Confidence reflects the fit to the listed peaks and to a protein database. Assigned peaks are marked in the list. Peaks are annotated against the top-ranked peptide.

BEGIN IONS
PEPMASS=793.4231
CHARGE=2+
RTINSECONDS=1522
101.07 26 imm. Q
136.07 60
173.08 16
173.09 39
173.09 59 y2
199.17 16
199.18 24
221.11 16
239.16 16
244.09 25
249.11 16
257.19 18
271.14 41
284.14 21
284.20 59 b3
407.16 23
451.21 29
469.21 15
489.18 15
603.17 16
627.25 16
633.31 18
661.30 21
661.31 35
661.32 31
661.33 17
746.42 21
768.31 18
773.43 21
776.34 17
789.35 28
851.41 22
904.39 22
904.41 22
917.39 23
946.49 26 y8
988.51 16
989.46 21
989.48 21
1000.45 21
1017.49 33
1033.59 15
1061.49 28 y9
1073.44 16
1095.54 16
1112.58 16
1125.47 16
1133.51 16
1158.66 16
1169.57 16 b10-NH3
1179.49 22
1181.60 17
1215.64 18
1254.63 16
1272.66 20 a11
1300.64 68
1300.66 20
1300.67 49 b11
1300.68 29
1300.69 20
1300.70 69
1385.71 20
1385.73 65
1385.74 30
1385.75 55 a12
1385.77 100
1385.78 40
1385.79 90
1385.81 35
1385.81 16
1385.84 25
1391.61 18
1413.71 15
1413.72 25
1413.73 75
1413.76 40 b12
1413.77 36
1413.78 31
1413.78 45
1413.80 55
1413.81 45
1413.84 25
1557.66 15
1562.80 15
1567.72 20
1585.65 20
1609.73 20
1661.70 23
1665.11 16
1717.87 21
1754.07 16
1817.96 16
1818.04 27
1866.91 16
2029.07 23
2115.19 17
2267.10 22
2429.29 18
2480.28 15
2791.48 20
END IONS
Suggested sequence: GILLQDFRDQNIPG
Reliability: 0.90
Mods: none
Formula: C70H112N20O22
Calculated mass: 1584.8260 Da
Mass error: +3.6 ppm
Observed mass: 1584.832 Da
Order not fixed by the main ion series: G1-L3, L4-Q5, F7-N11, P13-G14

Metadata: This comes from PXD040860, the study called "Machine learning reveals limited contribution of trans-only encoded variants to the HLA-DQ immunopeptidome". Taxon: Homo sapiens. Conditions of this sample: run type: fraction series; strain: IHW09004; material: HLA-homozygous B lymphoblastoid cells; medium: RPMI with 15% fetal bovine serum and sodium pyruvate; extract: HLA-DQ-bound peptides (SPVL3 antibody affinity eluate); fraction: RP-HPLC fraction 23. No enzymatic digestion preceded the measurement of these peptides. MS/MS acquired on TripleTOF 5600.